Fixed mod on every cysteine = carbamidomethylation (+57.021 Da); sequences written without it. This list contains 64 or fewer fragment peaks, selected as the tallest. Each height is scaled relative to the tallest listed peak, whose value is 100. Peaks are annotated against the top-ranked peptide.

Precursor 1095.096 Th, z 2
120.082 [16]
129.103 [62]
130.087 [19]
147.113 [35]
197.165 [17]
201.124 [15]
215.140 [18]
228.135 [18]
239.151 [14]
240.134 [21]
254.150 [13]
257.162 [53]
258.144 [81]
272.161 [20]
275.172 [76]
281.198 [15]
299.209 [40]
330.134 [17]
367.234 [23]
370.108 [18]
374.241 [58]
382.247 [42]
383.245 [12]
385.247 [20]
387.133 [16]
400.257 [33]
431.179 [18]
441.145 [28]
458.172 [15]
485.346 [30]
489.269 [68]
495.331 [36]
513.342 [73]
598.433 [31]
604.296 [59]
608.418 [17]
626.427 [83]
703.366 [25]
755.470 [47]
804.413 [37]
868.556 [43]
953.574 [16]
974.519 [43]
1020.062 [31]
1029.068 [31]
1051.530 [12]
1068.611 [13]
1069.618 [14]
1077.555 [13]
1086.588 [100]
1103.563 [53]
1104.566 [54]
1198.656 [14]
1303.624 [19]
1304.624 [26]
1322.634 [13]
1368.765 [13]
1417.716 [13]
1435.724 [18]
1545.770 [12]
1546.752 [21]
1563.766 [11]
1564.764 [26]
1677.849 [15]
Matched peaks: 147.113 [y1 +K]; 275.172 [y2 +Q]; 374.241 [y3 +V]; 489.269 [y4 +D]; 604.296 [y5 +D]; 703.366 [y6 +V]; 804.413 [y7 +T]; 974.519 [y9 +GL]; 1103.563 [y10 +E]; 1563.766 [y13 +ELW[Dioxidation]]; 299.209 [b3 +KGL]; 400.257 [b4 +T]; 513.342 [b5 +L]; 626.427 [b6 +I]; 755.470 [b7 +E]; 868.556 [b8 +L]; 129.103 [y1-H2O]; 130.087 [y1-NH3]; 257.162 [y2-H2O]; 258.144 [y2-NH3]; 1303.624 [y11-H2O]; 281.198 [b3-H2O]; 382.247 [b4-H2O]; 495.331 [b5-H2O]; 608.418 [b6-H2O]; 1068.611 [b9-H2O]; 485.346 [a5]; 598.433 [a6]; 1086.588 [p-NH3^2]; 201.124 [TV internal]; 215.140 [LT internal]; 228.135 [VQ internal]; 254.150 [GLT-H2O internal]; 272.161 [GLT internal]; 330.134 [VDD internal]; 385.247 [GLTL internal]; 431.179 [TVDD internal]; 1069.618 [b9-H2O iso1]; 1104.566 [y10 iso1]; 1304.624 [y11-H2O iso1]
Top candidate: KGLTLIELW[Dioxidation]EGLTVDDVQK [0.90]
Chemical formula: C98H161N23O33; Calculated mass: 2188.1627 Da; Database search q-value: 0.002; Protein: Succinyl-CoA:3-ketoacid coenzyme A transferase 1, mitochondrial (OXCT1, P55809); Residues: 482-500; Residues whose order the peaks leave open: K1-L3, G11-L12

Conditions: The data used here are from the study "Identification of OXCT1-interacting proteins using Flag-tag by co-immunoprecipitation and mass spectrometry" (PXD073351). The analysed material came from Homo sapiens. The peptides come from proteins digested with trypsin. MS/MS on Q Exactive HF-X, fragmentation by HCD.